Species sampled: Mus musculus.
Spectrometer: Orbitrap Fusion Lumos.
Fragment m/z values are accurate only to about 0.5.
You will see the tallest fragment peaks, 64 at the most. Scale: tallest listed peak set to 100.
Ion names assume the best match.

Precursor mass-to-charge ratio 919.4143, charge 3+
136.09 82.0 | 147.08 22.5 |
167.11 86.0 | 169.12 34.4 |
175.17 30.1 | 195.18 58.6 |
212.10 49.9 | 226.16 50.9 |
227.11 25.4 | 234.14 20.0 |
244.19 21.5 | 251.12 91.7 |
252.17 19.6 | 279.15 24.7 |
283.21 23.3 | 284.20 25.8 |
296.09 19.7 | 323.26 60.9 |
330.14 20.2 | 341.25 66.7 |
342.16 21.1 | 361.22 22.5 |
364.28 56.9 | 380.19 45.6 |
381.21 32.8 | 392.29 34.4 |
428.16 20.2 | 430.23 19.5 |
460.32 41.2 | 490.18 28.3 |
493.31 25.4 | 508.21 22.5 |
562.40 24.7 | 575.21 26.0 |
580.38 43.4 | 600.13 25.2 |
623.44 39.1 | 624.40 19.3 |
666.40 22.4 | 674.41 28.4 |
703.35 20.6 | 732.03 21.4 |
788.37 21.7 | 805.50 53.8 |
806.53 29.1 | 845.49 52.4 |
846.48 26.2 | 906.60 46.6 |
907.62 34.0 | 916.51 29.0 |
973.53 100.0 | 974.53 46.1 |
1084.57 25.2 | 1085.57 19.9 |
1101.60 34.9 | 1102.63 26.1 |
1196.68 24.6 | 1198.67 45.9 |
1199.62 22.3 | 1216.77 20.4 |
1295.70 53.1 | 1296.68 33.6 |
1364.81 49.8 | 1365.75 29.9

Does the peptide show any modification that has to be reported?
Yes, the peptide bears phosphorylation on S9 and phosphorylation on S13.

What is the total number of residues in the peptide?
Length: 24 residues.

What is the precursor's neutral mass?
2755.221 Da, calculated as (m/z − 1.00728) × 3.

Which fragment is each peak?
y1 +R at 175.17 | y2 +W at 361.22 | y3 +V at 460.32 | y4 +D at 575.21 | y5 +V at 674.41 | y6 +N at 788.37 | y7 +G at 845.49 | y8 +A at 916.51 | y9 +G at 973.53 | y10 +Q at 1101.60 | y11 +P at 1198.67 | y11²⁺ at 600.13 | y13²⁺ +PS[Phospho] at 732.03 | b2 +LH at 251.12 | b3 +L at 364.28 | b4 +E at 493.31 | b5 +S at 580.38 | b7 +PQ at 805.50 | y10-NH3 at 1084.57 | b5-H2O at 562.40 | b11-H3PO4 at 1196.68 | b7 isotope at 806.53 | y7 isotope at 846.48 | y9 isotope at 974.53 | y10-NH3 isotope at 1085.57 | y10 isotope at 1102.63 | y11 isotope at 1199.62

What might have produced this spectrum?
LHLESPQPS[Phospho]PQPS[Phospho]PQGAGNVDVWR, almost certain, 98%

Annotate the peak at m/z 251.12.
Peak at m/z 251.12, assigned b2: the first 2 residues (LH), charge 1+.

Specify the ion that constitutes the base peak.
Identity of m/z 973.53: y9 - the last 9 residues (GAGNVDVWR), charge 1+.

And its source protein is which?
Cdc42 effector protein 2 (Cdc42ep2, Q8JZX9), residues 133 to 156.

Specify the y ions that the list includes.
y1, y2, y3, y4, y5, y6, y7, y8, y9, y10, y11 and y13.